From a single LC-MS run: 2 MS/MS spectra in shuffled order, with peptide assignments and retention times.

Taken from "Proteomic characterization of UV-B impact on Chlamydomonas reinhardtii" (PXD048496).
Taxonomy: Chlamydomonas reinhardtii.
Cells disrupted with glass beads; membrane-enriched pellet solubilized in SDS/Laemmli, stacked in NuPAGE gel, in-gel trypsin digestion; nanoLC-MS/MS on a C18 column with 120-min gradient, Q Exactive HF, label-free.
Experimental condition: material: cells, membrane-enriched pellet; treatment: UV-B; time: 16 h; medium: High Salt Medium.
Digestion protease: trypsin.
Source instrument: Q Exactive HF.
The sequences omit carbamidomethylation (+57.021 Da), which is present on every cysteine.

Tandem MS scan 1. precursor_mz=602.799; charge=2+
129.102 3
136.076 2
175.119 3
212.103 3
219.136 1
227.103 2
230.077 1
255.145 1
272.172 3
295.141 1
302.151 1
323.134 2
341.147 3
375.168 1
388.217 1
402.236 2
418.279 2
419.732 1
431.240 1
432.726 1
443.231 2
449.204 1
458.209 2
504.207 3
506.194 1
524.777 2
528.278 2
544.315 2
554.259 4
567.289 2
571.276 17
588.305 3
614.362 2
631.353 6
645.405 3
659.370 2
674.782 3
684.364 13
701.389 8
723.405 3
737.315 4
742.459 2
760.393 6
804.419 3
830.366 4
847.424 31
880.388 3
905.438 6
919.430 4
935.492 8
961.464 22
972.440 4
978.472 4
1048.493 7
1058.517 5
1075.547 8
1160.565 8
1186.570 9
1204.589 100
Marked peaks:
136.08: Y immonium
175.12: y1
227.10: b2
255.15: y2-NH3
272.17: y2
323.13: b3-H2O
341.15: b3
375.17: internal PNY
432.73: y6 2+
458.21: b7-H2O 2+
504.21: b4
571.28: y4-NH3
588.31: y4
684.36: y5-NH3
701.39: y5
847.42: y6-NH3
961.46: y7-NH3
1058.52: y8-NH3
1075.55: y8
1204.59: precursor
Peptide call: (+27.99)-TPNYICRPR
Posterior probability: 90%
Recorded at 16.0 min

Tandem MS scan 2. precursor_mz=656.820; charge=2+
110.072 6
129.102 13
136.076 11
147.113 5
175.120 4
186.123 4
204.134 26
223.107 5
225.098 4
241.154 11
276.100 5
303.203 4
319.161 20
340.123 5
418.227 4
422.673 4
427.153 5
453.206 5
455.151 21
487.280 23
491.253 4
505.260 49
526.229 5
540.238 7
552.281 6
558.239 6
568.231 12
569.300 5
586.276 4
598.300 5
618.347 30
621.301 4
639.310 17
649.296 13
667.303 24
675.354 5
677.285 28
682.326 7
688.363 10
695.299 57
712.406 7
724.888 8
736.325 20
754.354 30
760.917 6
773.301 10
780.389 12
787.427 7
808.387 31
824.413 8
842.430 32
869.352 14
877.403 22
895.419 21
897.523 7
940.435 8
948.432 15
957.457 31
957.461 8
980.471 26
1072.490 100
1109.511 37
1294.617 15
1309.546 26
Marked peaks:
110.07: H immonium
129.10: y1-H2O
147.11: y1
186.12: y2-H2O
204.13: y2
225.10: internal SH
241.15: b2
319.16: y3
340.12: internal DSH
418.23: y4
453.21: internal DSHI
455.15: internal DDSH
505.26: y5
558.24: b5
586.28: y11 2+
618.35: y6
667.30: a6
677.29: b6-H2O
695.30: b6
780.39: a7
808.39: b7
842.43: y8
877.40: b8-H2O
895.42: b8
940.44: y9-NH3
957.46: y9
1072.49: y10
1109.51: b10
Peptide call: (+27.99)-IVDDSHISVDGK
Posterior probability: 90%
Recorded at 26.9 min